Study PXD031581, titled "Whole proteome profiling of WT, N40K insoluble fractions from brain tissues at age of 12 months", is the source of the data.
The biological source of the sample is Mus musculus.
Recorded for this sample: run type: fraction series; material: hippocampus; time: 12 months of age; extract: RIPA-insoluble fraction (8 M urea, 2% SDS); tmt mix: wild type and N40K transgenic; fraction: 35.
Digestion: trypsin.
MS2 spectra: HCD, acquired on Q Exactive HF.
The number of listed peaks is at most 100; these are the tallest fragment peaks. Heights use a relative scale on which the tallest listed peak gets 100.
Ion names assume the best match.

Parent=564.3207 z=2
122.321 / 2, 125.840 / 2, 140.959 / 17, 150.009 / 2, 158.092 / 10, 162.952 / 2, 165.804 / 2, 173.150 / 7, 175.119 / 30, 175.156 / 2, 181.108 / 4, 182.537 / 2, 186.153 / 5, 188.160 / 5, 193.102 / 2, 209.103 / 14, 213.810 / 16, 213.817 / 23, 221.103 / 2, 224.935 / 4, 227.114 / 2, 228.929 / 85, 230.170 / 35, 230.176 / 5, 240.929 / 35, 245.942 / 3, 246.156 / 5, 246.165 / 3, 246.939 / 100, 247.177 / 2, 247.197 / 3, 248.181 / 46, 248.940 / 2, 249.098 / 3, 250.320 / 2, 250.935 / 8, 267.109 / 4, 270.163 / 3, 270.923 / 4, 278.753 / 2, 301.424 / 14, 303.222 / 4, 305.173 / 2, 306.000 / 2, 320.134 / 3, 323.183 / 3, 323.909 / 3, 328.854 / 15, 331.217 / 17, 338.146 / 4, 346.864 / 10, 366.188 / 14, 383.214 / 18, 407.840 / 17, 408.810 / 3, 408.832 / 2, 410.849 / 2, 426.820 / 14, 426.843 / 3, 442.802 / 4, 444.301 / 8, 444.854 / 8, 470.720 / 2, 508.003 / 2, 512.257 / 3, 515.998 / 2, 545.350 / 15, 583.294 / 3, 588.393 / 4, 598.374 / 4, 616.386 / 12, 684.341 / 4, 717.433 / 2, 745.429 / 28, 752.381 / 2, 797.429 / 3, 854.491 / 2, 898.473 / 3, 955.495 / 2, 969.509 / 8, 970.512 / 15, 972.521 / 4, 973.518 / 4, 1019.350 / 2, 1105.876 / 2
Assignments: y1+ +R = 175.119; y2+ +A = 246.156; y3+ +H = 383.214; y4+ +E = 512.257; y5+ +A = 583.294; y6+ +T = 684.341; y7+ +L = 797.429; b1+ +[+229.1629]-T = 331.217; b2+ +L = 444.301; b3+ +T = 545.350; b4+ +A = 616.386; b5+ +E = 745.429; y1-NH3+ = 158.092; y3-NH3+ = 366.188; b4-H2O+ = 598.374; a1+ = 303.222; a4+ = 588.393; a5+ = 717.433; int(AEH-H2O) = 320.134; int(AEH) = 338.146; whole tag = 230.170
Match: [+229.1629]-TLTAEHAR
Match confidence: almost certain
Mods: a TMT 6/10/11-plex tag on the N-terminus
Formula: C45[13C]4H83N14[15N]O15
Calculated monoisotopic mass: 1126.6298 Da
Mass error: -2.6 ppm
Explained intensity: 28%
Protein match: DENN domain-containing protein 11 (Dennd11, Q3UHG7)
Taxon: Mus musculus
Measured neutral mass: 1126.627 Da
Order not fixed by the main ion series: none